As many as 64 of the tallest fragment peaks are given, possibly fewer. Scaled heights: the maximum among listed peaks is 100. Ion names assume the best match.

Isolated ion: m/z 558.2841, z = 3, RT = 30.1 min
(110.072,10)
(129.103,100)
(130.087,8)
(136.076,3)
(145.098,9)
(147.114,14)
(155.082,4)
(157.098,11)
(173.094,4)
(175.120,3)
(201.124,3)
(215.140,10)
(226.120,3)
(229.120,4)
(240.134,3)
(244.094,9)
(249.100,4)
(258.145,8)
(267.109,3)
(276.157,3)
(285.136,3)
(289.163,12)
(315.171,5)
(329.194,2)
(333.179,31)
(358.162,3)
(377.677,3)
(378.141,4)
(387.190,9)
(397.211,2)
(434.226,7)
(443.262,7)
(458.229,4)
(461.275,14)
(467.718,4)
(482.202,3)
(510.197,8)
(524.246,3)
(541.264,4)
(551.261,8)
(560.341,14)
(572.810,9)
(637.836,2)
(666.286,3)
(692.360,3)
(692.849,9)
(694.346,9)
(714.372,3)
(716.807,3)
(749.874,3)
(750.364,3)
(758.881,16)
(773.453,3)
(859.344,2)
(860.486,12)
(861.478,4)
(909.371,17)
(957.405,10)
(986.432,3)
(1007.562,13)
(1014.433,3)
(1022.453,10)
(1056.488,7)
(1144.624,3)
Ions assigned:
imm(H): 110.072
a2: 129.103
y1-NH3: 130.087
y1: 147.114
b2: 157.098
DQ internal: 244.094
EH-H2O internal: 249.100
y2-H2O: 258.145
EH internal: 267.109
y2: 276.157
HF internal: 285.136
y3-H2O: 315.171
y3: 333.179
y4-H2O: 443.262
y4: 461.275
DQEH internal: 510.197
y5: 560.341
y10^2+: 572.810
b6: 666.286
y12-H2O^2+: 692.360
y12-NH3^2+: 692.849
y13-H2O^2+: 749.874
y13-NH3^2+: 750.364
y13^2+: 758.881
y7: 773.453
y8: 860.486
a9: 986.432
y9: 1007.562
b9: 1014.433
y10: 1144.624
Proposed peptide: GVDQEHFSNVVKGEK
Assignment confidence: 99%
Modifications: none
Formula: C72H113N21O25
Theoretical neutral mass: 1671.8216 Da
Mass error: +5.3 ppm
Share of listed intensity explained: 65%
Bonds covered: 11 of 14
Protein: Tropomodulin-3 (TMOD3, Q9NYL9)
Taxon: Homo sapiens

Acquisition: This one is from Homo sapiens. MS/MS fragmentation: HCD.